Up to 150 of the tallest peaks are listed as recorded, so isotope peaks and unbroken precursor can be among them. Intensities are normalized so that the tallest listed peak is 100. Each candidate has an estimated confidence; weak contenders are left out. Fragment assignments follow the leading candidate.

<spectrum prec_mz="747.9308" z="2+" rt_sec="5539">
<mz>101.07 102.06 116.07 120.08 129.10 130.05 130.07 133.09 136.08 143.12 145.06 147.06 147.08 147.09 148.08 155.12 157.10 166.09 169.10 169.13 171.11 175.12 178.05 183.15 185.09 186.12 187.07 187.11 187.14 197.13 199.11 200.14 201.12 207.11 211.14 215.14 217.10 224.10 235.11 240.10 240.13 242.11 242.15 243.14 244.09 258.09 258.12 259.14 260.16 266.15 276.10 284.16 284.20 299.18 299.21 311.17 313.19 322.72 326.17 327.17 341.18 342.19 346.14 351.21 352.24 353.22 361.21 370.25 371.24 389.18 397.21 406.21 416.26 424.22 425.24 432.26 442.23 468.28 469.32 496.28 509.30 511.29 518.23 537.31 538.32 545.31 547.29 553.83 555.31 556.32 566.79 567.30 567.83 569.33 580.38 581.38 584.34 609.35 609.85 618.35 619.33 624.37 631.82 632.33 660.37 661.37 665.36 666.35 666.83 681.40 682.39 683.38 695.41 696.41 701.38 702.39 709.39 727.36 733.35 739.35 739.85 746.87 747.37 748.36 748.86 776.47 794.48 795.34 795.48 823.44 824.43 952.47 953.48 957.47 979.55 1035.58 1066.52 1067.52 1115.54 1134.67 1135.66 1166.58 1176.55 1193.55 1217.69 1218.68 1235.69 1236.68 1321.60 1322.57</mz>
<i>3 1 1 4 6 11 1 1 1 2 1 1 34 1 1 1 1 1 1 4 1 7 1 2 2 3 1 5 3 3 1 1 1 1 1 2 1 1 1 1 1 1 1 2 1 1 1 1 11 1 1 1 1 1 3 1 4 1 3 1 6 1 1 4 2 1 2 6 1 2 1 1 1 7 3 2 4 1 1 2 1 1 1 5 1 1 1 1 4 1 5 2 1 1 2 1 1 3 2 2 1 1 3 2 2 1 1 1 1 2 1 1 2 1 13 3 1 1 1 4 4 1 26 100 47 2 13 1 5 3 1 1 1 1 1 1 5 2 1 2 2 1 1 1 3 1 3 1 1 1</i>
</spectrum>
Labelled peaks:
147.08	y1
794.48	b8
701.38	y7
130.05	y1-NH3
260.16	y2
370.25	b4
129.10	internal GV-CO
341.18	internal VPSG
795.48	b8 isotope
169.13	internal VP-CO
442.23	internal PSGVT
555.31	internal PSGVTI
187.14	internal TI-CO
425.24	internal PIDV
299.21	b3
1217.69	b13-H2O
702.39	y7 isotope
1235.69	b13
186.12	internal GK
326.17	internal PID
609.35	b13-H2O²⁺
197.13	internal VP
101.07	Q immonium
695.41	b7
580.38	b6
618.35	b13²⁺
215.14	internal TI
776.47	b8-H2O
361.21	y3
609.85	b13-H2O²⁺ isotope
243.14	y2-NH3
183.15	internal PI-CO
185.09	internal PS
143.12	a2
352.24	b4-H2O
242.15	y2-H2O
242.11	internal PSG
148.08	y1 isotope
200.14	internal KA
1035.58	b11
201.12	internal VT
224.10	internal PSG-H2O
696.41	b7 isotope
157.10	internal GV
682.39	y14-H2O²⁺
397.21	internal APID
1218.68	b13-NH3
169.10	internal AP
581.38	b6 isotope
284.16	internal VPS
567.83	b12²⁺
211.14	internal PI
342.19	internal VPSG isotope
171.11	b2
266.15	internal VPS-H2O
556.32	internal PSGVTI isotope
353.22	b4-NH3
145.06	internal SG
Candidate: IGKAPIDVPSGVTIQ
Confidence: secure, 99%
Share of listed intensity explained: 38%; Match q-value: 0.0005; Observed mass: 1493.847 Da

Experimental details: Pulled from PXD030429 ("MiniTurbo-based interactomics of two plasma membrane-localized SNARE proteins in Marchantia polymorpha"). The sample was sourced from Marchantia polymorpha. Enzyme: trypsin. Note that the data were acquired on Q Exactive with HCD fragmentation.